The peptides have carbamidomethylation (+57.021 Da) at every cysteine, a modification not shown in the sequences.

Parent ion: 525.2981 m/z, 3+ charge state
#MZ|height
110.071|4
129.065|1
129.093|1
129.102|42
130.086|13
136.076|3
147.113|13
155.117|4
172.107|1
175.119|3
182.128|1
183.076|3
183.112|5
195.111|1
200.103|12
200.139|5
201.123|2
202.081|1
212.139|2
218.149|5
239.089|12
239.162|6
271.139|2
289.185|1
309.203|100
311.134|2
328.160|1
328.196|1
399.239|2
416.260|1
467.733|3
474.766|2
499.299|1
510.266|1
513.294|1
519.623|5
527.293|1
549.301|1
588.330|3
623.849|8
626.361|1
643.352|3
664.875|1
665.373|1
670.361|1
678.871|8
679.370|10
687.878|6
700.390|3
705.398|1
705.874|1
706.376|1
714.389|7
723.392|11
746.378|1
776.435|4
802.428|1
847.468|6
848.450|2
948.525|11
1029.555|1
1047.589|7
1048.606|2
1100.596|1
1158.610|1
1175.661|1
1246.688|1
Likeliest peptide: KAQAQVTAARPYAAK, probability 99%
Theoretical neutral mass: 1572.8736 Da
Precursor error: -0.7 ppm
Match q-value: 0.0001
Observed mass: 1572.872 Da
Order taken from the database: P11-Y12
Explained peaks: 147.113 y1 | 218.149 y2 | 289.185 y3 | 549.301 y5 | 705.398 y6 | 776.435 y7 | 847.468 y8 | 948.525 y9 | 474.766 y9++ | 1047.589 y10 | 1175.661 y11 | 588.330 y11++ | 1246.688 y12 | 623.849 y12++ | 687.878 y13++ | 723.392 y14++ | 200.139 b2 | 328.196 b3 | 399.239 b4 | 527.293 b5 | 626.361 b6 | 513.294 b10++ | 643.352 b12++ | 678.871 b13++ | 714.389 b14++ | 129.102 y1-H2O | 130.086 y1-NH3 | 201.123 y2-NH3 | 679.370 y13-NH3++ | 182.128 b2-H2O | 183.112 b2-NH3 | 510.266 b5-NH3 | 670.361 b13-NH3++ | 705.874 b14-NH3++ | 499.299 a5 | 519.623 precursor-NH3+++ | 172.107 int AQ-CO | 200.103 int AQ | 271.139 int AQA | 328.160 int QAQ | 136.076 immonium Y | 706.376 b14-NH3++ isotope

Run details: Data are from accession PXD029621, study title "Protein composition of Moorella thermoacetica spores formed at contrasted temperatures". The specimen is from Moorella thermoacetica ATCC 39073. Recorded for this sample: strain: ATCC 39073; material: spores; treatment: sporulation at 55 °C; medium: meat liver agar; extract: total spore protein extract. Proteins were digested with trypsin. Which instrument and fragmentation? Exactive Plus and HCD.